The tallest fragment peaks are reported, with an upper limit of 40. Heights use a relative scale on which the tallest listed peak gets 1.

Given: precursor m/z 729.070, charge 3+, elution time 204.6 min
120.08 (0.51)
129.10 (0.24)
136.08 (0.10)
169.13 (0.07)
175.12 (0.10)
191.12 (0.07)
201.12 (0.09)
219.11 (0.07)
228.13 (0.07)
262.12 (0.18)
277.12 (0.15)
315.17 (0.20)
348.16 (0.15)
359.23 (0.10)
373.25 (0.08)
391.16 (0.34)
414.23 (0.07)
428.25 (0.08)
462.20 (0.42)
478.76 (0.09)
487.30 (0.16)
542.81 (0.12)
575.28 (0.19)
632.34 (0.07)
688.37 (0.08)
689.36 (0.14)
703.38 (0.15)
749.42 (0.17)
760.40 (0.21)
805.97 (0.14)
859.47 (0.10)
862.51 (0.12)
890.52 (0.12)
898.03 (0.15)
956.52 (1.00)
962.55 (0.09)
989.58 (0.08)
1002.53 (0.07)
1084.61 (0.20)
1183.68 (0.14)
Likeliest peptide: (+43.01)-AFEALLSNIVKPVASDIQAR
Probability correct: 99%
Chemical formula: C97H161N27O30; Matched intensity: 83%; Cleavages seen: 13 of 19; Protein's organism: Homo sapiens; Precursor neutral mass: 2184.188 Da; Order not fixed by the main ion series: A1-F2, S7-I9, S15-D16, I17-A19
Fragment assignments: 956.52 = y9, 120.08 = imm. F, 462.20 = b4, 391.16 = b3, 760.40 = y7, 315.17 = int(LSN), 1084.61 = y10, 575.28 = b5, 262.12 = b2, 749.42 = y14++, 487.30 = y4, 348.16 = int(FEA), 277.12 = int(FE), 898.03 = y17++, 1183.68 = y11, 805.97 = y15++, 689.36 = y6, 542.81 = y10++, 862.51 = y16++, 175.12 = y1, 859.47 = y8, 201.12 = int(LS), 962.55 = y18++, 478.76 = y9++, 428.25 = int(LLSN), 688.37 = b6, 414.23 = int(SNIV), 228.13 = int(NI), 1002.53 = b9

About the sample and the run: Organism: Homo sapiens. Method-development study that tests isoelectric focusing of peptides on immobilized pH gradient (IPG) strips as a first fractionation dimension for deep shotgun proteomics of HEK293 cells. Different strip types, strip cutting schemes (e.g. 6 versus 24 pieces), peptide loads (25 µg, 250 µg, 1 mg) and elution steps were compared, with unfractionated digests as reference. Experimental condition: run type: fraction series; strain: HEK293; material: cells; dose: 250 µg peptide; fraction: 02. Proteins were proteolysed with trypsin. Fragmentation was done with HCD.